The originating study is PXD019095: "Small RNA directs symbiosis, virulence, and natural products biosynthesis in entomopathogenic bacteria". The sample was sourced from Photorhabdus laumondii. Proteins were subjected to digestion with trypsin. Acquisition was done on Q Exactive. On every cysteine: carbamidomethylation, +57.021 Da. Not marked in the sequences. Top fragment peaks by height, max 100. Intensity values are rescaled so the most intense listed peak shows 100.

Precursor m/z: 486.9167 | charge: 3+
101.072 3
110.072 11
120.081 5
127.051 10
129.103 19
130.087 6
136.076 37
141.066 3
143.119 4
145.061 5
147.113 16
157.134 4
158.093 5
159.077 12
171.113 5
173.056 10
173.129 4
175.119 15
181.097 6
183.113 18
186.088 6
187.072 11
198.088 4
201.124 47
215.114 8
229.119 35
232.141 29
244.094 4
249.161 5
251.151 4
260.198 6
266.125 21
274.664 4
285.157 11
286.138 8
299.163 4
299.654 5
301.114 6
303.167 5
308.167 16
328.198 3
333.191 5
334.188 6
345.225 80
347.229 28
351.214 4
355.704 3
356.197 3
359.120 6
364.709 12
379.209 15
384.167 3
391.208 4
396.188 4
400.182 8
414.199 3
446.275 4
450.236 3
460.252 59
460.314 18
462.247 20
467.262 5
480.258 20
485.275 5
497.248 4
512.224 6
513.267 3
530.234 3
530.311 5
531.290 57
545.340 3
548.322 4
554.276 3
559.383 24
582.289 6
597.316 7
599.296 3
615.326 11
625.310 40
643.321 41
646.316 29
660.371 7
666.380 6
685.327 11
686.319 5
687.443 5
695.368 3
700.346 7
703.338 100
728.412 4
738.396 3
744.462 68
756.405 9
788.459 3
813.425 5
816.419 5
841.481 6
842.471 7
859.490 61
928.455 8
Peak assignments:
175.119  y1
232.141  y2
345.225  y3
460.252  y4
531.290  y5
646.316  y6
703.338  y7
816.419  y8
597.316  y11++
266.125  b3
379.209  b4
480.258  b5
643.321  b6
756.405  b7
813.425  b8
928.455  b9
158.093  y1-NH3
215.114  y2-NH3
328.198  y3-NH3
685.327  y7-H2O
462.247  b5-H2O
625.310  b6-H2O
738.396  b7-H2O
101.072  a2
351.214  a4
615.326  a6
728.412  a7
143.119  LG-CO internal
145.061  GD-CO internal
159.077  DA-CO internal
171.113  LG internal
173.056  GD internal
187.072  DA internal
244.094  GDA internal
251.151  HL internal
308.167  GHL internal
359.120  GDAD internal
110.072  immonium H
136.076  immonium Y
686.319  y7-H2O isotope
Possible sequences: {"AGHLTYLGDADIGR": "99%"}
Mass error: +1.4 ppm
Share of listed intensity explained: 56%
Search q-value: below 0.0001
Organism: Photorhabdus laumondii
Precursor neutral mass: 1457.728 Da
Residues the ladder does not order: A1-H3
Probable second peptide in the scan: LDGQVISIK/2 at m/z 486.79, with y1 147.113, b2 229.119, y2 260.198, b3 286.138, y3 347.229, b4 414.199, y4 460.314, b5 513.267, y5 559.383, y6 687.443, y7 744.462, y8 859.490